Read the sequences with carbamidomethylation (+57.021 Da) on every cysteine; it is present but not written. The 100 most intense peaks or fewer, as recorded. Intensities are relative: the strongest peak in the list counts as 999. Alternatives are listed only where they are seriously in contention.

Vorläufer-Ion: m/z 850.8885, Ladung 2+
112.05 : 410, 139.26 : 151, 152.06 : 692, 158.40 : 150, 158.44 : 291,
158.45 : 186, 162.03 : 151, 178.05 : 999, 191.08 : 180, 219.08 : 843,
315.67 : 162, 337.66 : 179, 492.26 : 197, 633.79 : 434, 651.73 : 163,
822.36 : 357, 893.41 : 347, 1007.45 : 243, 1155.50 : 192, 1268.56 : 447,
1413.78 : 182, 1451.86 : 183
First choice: M[+15.9949]ATLNFNATGGDGYPR (0.90)
PTMs: oxidation on M1
Theoretical neutral mass: 1699.7624 Da
Organism: Escherichia coli
Assigned peaks: 191.08: a2; 219.08: b2; 492.26: y4; 822.36: y8; 893.41: y9; 1007.45: y10; 1268.56: y12

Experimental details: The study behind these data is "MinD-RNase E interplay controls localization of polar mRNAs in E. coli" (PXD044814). Sampled organism(s): Escherichia coli. The study asks which proteins localize E. coli mRNAs to the cell poles. Polar transcripts tagged with MS2 binding sites, or an untagged binding-site control, were expressed in a minicell-producing strain. Proteins bound to MS2-GFP were pulled down from purified minicells with anti-GFP and identified by LC-MS/MS. The peptides result from digestion with trypsin. Instrument = Q Exactive Plus. Where isotope peaks gave a fragment's charge, it was converted to its singly charged m/z.